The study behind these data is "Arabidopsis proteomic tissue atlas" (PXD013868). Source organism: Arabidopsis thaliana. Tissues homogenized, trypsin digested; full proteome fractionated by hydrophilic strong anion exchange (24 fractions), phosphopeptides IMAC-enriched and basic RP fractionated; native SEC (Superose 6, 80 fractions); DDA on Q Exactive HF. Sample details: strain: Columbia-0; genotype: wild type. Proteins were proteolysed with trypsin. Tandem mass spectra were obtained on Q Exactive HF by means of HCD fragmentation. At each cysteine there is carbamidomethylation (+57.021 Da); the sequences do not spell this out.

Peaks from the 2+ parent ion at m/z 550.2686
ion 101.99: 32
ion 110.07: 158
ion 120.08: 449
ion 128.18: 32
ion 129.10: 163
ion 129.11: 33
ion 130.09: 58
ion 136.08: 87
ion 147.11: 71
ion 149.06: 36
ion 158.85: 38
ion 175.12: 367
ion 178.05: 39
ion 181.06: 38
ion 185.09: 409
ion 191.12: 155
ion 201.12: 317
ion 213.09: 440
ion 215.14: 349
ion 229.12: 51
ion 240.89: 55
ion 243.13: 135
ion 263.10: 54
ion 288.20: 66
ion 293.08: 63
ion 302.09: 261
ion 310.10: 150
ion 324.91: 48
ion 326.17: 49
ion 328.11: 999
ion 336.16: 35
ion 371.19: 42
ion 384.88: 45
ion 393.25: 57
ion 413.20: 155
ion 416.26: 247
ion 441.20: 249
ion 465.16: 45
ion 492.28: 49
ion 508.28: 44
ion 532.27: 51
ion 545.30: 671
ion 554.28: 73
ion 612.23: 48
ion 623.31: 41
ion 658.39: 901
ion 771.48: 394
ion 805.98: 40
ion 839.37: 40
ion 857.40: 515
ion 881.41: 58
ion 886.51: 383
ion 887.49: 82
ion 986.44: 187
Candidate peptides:
* IESFDDFVK - 99%
Modifications: none | Formula: C51H74N10O17 | Error: -0.6 ppm | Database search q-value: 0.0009
Interpreted peaks:
y1	147.11
y3	393.25
y4	508.28
y5	623.31
y7	857.40
y8	986.44
b2	243.13
y1-H2O	129.10
y1-NH3	130.09
a2	215.14
Imm-F	120.08